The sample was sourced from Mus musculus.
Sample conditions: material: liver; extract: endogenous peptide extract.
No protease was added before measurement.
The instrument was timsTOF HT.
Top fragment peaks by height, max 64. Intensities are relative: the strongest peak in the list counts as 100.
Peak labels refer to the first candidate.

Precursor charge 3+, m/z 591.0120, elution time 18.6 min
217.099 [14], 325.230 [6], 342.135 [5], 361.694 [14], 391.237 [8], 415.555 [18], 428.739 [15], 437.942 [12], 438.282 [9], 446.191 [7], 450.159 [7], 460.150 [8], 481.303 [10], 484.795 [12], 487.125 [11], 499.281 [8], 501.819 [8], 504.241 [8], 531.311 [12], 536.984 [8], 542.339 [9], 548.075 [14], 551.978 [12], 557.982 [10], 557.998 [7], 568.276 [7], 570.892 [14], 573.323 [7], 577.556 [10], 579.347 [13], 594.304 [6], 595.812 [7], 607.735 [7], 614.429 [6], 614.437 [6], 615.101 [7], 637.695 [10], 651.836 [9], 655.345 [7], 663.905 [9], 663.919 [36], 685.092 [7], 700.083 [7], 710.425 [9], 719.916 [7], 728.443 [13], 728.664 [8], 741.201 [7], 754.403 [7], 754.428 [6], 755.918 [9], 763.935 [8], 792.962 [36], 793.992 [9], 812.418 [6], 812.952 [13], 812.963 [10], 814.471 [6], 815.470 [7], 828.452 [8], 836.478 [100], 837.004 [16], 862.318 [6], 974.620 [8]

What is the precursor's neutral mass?
Neutral mass: 1770.014 Da; formula: (m/z − 1.00728) × 3.

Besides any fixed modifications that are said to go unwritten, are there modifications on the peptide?
Negative.

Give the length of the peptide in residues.
15 residues.

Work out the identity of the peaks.
| m/z | ion |
|---|---|
| 836.478 | y14 2+ |
| 792.962 | y13 2+ |
| 663.919 | y11 2+ |
| 728.443 | y12 2+ |
| 812.963 | b14 2+ |
| 542.339 | y9-H2O 2+ |
| 614.437 | y5 |

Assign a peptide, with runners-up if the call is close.
VSEEPKVKEMVRVLK - 99%

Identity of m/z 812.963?
The ion b14 2+ accounts for m/z 812.963: the first 14 residues (VSEEPKVKEMVRVL), charge 2+.

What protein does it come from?
Large ribosomal subunit protein uL10m (Mrpl10, Q3TBW2), residues 155 to 169.

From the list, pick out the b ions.
b14.

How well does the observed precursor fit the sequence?
Theory gives m/z 591.0097; the error is then +3.9 ppm.